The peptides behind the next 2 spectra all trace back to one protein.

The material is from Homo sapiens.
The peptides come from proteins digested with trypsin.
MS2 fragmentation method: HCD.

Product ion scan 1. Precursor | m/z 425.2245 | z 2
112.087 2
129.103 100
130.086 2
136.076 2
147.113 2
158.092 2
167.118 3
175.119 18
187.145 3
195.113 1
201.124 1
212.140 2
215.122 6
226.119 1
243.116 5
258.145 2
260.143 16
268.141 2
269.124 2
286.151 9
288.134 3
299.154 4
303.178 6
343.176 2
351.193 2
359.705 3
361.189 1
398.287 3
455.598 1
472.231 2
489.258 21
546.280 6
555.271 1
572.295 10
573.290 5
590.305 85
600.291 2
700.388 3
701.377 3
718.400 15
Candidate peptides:
1. MKTWQR (99%)
Explained peaks: 175.119: y1 | 303.178: y2 | 489.258: y3 | 590.305: y4 | 718.400: y5 | 359.705: y5 2+ | 260.143: b2 | 361.189: b3 | 158.092: y1-NH3 | 286.151: y2-NH3 | 472.231: y3-NH3 | 572.295: y4-H2O | 700.388: y5-H2O | 701.377: y5-NH3 | 351.193: y5-NH3 2+ | 243.116: b2-NH3 | 343.176: b3-H2O | 288.134: int. TW | 112.087: imm. R-NH3

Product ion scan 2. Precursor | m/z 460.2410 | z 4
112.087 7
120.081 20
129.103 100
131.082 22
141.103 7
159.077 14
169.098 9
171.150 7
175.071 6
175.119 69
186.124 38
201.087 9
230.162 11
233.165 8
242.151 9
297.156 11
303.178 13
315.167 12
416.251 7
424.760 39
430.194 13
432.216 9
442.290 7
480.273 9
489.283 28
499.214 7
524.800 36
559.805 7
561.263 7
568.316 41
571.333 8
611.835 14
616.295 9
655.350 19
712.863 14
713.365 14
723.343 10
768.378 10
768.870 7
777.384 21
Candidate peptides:
1. VGKEDSSSAEFLEKRR (99%)
Explained peaks: 175.119: y1 | 230.162: y3 2+ | 424.760: y6 2+ | 489.283: y7 2+ | 524.800: y8 2+ | 568.316: y9 2+ | 611.835: y10 2+ | 655.350: y11 2+ | 712.863: y12 2+ | 777.384: y13 2+ | 616.295: b6 | 442.290: y3-NH3 | 571.333: y4-NH3 | 416.251: y6-NH3 2+ | 480.273: y7-H2O 2+ | 559.805: y9-NH3 2+ | 768.378: y13-H2O 2+ | 768.870: y13-NH3 2+ | 129.103: a2 | 131.082: int. SA-CO | 159.077: int. SA | 175.071: int. SS | 186.124: int. GK | 201.087: int. AE | 297.156: int. GKE-H2O | 315.167: int. GKE | 430.194: int. GKED | 112.087: imm. R-NH3 | 120.081: imm. F | 713.365: y12 2+ 13C

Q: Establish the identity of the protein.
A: Sorting nexin-1 (SNX1, Q13596).

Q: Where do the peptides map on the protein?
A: VGKEDSSSAEFLEKRR (224-239), MKTWQR (414-419).

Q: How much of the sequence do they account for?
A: Sequence coverage: 22/522 residues, 4%.